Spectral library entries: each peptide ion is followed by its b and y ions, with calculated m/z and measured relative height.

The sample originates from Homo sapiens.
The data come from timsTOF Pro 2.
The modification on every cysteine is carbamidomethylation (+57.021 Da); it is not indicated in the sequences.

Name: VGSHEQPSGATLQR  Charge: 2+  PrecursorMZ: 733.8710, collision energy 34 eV
381.188	63	b4
510.231	57	b5
638.289	91	b6
735.342	100	b7
829.453	75	y8
957.511	36	y9
1051.480	44	b11
1086.554	77	y10

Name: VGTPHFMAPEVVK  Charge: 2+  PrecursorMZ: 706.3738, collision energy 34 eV
246.181	64	y2
345.250	65	y3
492.257	67	b5
571.345	100	y5
639.325	38	b6
642.382	38	y6
770.365	61	b7
773.423	40	y7
841.403	40	b8
920.491	34	y8
938.455	11	b9
1057.550	22	y9
1067.498	33	b10
1154.603	19	y10
1166.566	9	b11

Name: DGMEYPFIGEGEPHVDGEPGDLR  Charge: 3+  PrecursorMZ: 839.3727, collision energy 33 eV
288.203	21	y2
304.096	24	b3
433.139	18	b4
547.765	20	y10++
557.304	13	y5
596.202	42	b5
596.291	26	y11++
689.323	22	y13++
693.255	11	b6
743.368	28	y7
753.845	15	y14++
782.355	58	y15++
838.897	21	y16++
840.323	14	b7
858.395	8	y8
912.432	20	y17++
953.407	10	b8
957.464	7	y9
960.958	100	y18++
1010.429	11	b9
1042.490	22	y19++
1107.011	12	y20++
1139.471	6	b10
1191.575	21	y11
1196.493	3	b11
1325.535	3	b12
1377.639	3	y13

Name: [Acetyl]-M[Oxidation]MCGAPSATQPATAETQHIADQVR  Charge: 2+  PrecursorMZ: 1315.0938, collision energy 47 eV
517.273	91	y4
538.146	93	b4
588.310	81	y5
609.183	74	b5
838.453	100	y7

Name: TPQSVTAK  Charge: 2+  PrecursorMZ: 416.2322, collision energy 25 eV
218.150	12	y2
319.198	14	y3
327.166	12	b3
414.198	10	b4
418.266	19	y4
505.298	48	y5
513.267	9	b5
614.314	4	b6
633.357	100	y6
685.352	10	b7
730.409	39	y7

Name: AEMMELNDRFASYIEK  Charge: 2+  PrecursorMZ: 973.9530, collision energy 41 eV
276.155	54	y2
332.127	76	b3
389.239	88	y3
552.303	100	y4
592.211	34	b5
639.335	84	y5
705.295	45	b6
710.372	16	y6
934.365	62	b8
1090.466	44	b9
1237.534	55	b10
1242.611	61	y10
1308.571	84	b11
1355.695	77	y11
1395.603	34	b12
1558.667	26	b13

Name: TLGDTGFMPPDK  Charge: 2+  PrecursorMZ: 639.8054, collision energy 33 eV
215.139	13	b2
359.193	28	y3
387.187	6	b4
456.245	100	y4
488.235	44	b5
587.286	31	y5
692.325	22	b7
734.354	23	y6
791.376	32	y7
823.365	31	b8
892.423	35	y8
920.418	19	b9
1007.450	18	y9
1064.472	93	y10
1177.556	31	y11

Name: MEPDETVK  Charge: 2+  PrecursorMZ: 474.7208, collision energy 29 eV
246.181	11	y2
261.090	7	b2
347.229	16	y3
476.271	12	y4
591.298	16	y5
688.351	100	y6
817.394	7	y7

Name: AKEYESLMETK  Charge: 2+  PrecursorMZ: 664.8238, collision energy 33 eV
329.182	67	b3
492.245	65	b4
508.244	75	y4
621.288	98	b5
621.328	72	y5
708.320	22	b6
708.360	42	y6
837.402	73	y7
952.444	83	b8
1000.466	100	y8
1081.487	75	b9
1129.508	80	y9
1182.535	70	b10

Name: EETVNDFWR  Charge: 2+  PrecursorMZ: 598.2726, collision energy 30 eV
360.140	16	b3
361.198	24	y2
459.209	17	b4
508.267	20	y3
623.294	29	y4
688.278	14	b6
737.337	100	y5
836.405	29	y6
937.453	32	y7
1066.495	16	y8

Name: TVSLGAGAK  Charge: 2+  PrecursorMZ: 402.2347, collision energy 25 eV
275.171	8	y3
288.155	7	b3
346.208	6	y4
403.230	22	y5
516.314	13	y6
586.320	3	b7
603.346	100	y7
702.414	11	y8

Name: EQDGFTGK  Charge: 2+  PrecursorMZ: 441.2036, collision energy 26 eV
204.134	26	y2
258.108	8	b2
305.182	52	y3
373.135	14	b3
430.157	15	b4
452.250	35	y4
509.272	84	y5
577.225	8	b5
624.299	100	y6
678.273	14	b6
752.357	7	y7

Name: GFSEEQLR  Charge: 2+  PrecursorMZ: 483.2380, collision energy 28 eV
205.097	7	b2
288.203	6	y2
292.129	6	b3
416.262	5	y3
545.304	19	y4
550.214	6	b5
674.347	32	y5
678.273	2	b6
761.379	100	y6
791.357	2	b7
908.447	6	y7

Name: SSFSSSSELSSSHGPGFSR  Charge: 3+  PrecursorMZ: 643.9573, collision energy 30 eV
322.140	84	b3
566.281	77	y11++
620.315	95	y6
630.802	80	y12++
674.318	49	y13++
684.289	56	b14++
717.834	100	y14++
761.326	61	b16++
761.350	61	y15++
804.866	65	y16++
878.376	66	b18++
878.400	92	y17++
912.395	39	b9
931.438	45	y9
1018.470	25	y10